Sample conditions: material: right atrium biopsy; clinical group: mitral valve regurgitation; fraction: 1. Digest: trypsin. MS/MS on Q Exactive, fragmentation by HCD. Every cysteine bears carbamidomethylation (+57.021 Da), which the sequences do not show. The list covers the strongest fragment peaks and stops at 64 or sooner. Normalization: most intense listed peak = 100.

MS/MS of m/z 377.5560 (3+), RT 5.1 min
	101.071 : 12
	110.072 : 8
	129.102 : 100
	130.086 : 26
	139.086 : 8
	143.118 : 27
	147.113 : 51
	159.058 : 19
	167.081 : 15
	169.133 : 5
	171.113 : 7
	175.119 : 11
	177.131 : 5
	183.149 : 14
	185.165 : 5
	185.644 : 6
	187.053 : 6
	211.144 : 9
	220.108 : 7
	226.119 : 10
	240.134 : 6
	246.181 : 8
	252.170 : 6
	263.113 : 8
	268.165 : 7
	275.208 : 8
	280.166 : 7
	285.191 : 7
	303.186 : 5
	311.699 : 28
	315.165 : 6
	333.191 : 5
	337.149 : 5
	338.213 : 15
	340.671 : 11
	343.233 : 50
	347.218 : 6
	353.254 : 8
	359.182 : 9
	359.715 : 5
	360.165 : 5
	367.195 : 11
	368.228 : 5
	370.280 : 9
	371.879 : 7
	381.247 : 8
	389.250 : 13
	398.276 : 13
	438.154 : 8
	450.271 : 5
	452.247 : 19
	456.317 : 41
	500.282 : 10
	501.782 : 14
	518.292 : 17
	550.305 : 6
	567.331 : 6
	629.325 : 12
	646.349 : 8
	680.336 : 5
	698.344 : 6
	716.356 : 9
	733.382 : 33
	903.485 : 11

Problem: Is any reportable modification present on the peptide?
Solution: No modification to report.

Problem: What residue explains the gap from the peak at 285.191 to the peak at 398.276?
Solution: Gap: 113.085 | Match: leucine or isoleucine (L/I) | Residue mass: 113.084

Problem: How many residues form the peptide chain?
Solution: 10 residues in total.

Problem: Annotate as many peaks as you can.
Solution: y1 147.113, y2 275.208, y3 389.250, y4 518.292, y5 646.349, y6 733.382, y6^2+ 367.195, y8 903.485, y8^2+ 452.247, y9^2+ 501.782, b3 285.191, b4 398.276, y1-H2O 129.102, y1-NH3 130.086, y4-H2O 500.282, y5-NH3 629.325, y5-NH3^2+ 315.165, y6-NH3 716.356, b2-NH3 211.144, b3-NH3 268.165, b4-NH3 381.247, a4 370.280, precursor-NH3^3+ 371.879, Q immonium 101.071

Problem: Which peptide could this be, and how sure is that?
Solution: KVGISQENKK (confident, 99%)

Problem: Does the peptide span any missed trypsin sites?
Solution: Yes, 2; the enzyme did not cut after K1 and K9.